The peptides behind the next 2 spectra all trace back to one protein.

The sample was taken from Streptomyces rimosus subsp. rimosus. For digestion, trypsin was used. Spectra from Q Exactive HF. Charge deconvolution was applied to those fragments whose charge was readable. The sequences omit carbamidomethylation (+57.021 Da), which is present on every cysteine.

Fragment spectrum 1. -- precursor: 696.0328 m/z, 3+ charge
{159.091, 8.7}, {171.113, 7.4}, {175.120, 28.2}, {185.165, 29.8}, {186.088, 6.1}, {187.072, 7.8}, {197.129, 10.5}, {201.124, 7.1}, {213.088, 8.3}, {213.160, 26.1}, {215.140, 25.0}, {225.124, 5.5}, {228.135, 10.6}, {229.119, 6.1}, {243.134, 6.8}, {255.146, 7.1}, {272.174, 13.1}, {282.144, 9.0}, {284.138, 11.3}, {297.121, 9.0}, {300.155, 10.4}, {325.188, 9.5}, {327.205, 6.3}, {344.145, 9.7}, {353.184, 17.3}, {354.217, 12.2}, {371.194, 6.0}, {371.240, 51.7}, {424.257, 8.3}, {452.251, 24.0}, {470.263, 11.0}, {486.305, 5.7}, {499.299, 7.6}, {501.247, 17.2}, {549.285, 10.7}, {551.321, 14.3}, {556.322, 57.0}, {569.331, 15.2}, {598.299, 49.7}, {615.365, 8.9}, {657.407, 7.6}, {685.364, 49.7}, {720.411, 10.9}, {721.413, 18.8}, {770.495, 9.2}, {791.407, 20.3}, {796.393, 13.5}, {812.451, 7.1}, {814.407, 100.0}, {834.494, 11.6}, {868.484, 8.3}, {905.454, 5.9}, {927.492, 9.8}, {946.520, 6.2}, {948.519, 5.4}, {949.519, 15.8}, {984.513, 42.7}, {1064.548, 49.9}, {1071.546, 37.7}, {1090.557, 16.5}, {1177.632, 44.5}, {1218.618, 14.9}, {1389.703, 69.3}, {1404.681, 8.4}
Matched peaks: 175.12 -> y(1)+, 371.24 -> y(3)+, 499.30 -> y(4)+, 556.32 -> y(5)+, 685.36 -> y(6)+, 814.41 -> y(7)+, 927.49 -> y(8)+, 984.51 -> y(9)+, 1071.55 -> y(10)+, 1218.62 -> y(11)+, 1404.68 -> y(13)+, 243.13 -> b(2)+, 300.16 -> b(3)+, 371.19 -> b(4)+, 470.26 -> b(5)+, 569.33 -> b(6)+, 868.48 -> b(9)+, 354.22 -> y(3)-NH3+, 796.39 -> y(7)-H2O+, 225.12 -> b(2)-H2O+, 282.14 -> b(3)-H2O+, 353.18 -> b(4)-H2O+, 452.25 -> b(5)-H2O+, 551.32 -> b(6)-H2O+, 215.14 -> a(2)+, 171.11 -> int. IG, 185.17 -> int. VL-CO, 186.09 -> int. GQ, 187.07 -> int. GE, 197.13 -> int. PV, 213.16 -> int. VL, 228.14 -> int. GAV, 325.19 -> int. QPV, 327.21 -> int. GAVV
Interpretation: EIGAVVLGEFSGIEEGQPVR
Est. probability: 0.99

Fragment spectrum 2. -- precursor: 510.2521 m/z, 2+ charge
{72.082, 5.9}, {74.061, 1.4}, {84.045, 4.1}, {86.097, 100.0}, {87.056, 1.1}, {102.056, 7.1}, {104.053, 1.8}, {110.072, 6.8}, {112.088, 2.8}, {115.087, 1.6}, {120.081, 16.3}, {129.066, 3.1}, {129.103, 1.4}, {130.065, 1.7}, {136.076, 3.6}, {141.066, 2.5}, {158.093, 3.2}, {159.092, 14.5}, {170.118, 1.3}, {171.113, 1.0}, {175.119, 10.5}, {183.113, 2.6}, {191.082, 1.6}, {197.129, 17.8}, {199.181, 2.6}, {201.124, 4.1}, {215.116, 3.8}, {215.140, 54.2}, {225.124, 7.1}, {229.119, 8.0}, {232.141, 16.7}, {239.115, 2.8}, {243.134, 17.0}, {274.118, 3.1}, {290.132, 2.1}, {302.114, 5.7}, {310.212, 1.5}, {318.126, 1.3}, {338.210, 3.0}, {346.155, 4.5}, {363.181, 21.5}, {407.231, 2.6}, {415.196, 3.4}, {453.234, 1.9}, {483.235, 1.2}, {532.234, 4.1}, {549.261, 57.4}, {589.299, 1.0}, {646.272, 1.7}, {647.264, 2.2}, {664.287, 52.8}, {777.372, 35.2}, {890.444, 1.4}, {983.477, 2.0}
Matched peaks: 175.12 -> y(1)+, 232.14 -> y(2)+, 363.18 -> y(3)+, 549.26 -> y(4)+, 664.29 -> y(5)+, 777.37 -> y(6)+, 243.13 -> b(2)+, 158.09 -> y(1)-NH3+, 215.12 -> y(2)-NH3+, 346.16 -> y(3)-NH3+, 532.23 -> y(4)-NH3+, 646.27 -> y(5)-H2O+, 647.26 -> y(5)-NH3+, 225.12 -> b(2)-H2O+, 338.21 -> b(3)-H2O+, 453.23 -> b(4)-H2O+, 102.06 -> a(1)+, 215.14 -> a(2)+, 201.12 -> int. LD-CO, 229.12 -> int. LD, 274.12 -> int. DW-CO, 290.13 -> int. WM-CO, 302.11 -> int. DW, 318.13 -> int. WM, 415.20 -> int. LDW, 84.05 -> imm E-H2O, 86.10 -> imm L/I, 104.05 -> imm M, 112.09 -> imm R-NH3, 159.09 -> imm W
Interpretation: ELLDWMGR
Est. probability: 0.99

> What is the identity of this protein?
ATP synthase subunit alpha (atpA, A0ABY3Z0A8).

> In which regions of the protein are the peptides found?
EIGAVVLGEFSGIEEGQPVR (74-93), ELLDWMGR (471-478).

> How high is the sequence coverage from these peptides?
28 of 530 residues; coverage 5%.